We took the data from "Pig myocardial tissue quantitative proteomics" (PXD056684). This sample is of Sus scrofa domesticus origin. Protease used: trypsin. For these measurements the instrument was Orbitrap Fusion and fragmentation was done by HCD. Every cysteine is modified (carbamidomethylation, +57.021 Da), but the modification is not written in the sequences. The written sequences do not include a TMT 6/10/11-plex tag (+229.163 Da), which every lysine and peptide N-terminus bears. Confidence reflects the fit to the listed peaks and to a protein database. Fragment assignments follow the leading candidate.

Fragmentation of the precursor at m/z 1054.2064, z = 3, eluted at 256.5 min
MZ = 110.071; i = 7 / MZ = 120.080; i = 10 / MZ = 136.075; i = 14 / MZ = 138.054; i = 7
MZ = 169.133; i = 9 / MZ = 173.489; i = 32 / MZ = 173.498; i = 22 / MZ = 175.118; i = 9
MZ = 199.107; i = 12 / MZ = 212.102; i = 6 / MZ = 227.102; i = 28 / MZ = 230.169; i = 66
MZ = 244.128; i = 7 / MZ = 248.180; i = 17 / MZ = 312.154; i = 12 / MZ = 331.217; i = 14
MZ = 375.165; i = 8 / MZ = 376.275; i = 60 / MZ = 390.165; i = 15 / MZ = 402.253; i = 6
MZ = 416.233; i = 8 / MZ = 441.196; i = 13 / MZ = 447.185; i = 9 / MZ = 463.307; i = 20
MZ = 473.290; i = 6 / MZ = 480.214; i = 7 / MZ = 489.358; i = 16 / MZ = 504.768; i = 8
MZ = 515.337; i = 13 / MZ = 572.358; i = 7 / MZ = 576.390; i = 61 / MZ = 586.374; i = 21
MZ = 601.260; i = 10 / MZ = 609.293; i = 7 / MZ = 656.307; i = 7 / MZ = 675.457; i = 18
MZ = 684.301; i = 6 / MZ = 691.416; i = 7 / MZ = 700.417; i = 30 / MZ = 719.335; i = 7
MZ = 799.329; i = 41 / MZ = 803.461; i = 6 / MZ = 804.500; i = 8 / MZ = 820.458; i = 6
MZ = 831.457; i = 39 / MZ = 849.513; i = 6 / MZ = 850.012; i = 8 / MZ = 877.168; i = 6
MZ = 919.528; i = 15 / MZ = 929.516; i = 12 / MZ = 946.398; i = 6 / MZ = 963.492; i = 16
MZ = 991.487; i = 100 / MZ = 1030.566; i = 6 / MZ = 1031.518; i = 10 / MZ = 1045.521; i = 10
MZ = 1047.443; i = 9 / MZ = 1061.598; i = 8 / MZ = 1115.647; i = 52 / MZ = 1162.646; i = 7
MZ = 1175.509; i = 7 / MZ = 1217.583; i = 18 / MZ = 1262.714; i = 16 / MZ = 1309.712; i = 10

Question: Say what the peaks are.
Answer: 120.080 imm F; 136.075 imm Y; 199.107 internal PE-CO; 227.102 internal PE; 230.169 whole tag; 244.128 internal ATA; 312.154 internal PVD; 376.275 y1; 390.165 internal PEY; 402.253 b2; 441.196 internal PVDE; 447.185 internal PEYG; 489.358 y2; 515.337 b3; 576.390 y3; 586.374 b4; 675.457 y4; 700.417 b5; 803.461 a6; 804.500 y5; 831.457 b6; 919.528 y6; 963.492 a7; 991.487 b7; 1115.647 y8; 1217.583 b9; 1262.714 y9

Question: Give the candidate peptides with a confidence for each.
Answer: ATIANMCPEYGATAAFFPVDEVSIK
Confidence: 99%
Also possible: none close

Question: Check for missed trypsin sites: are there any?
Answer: None present.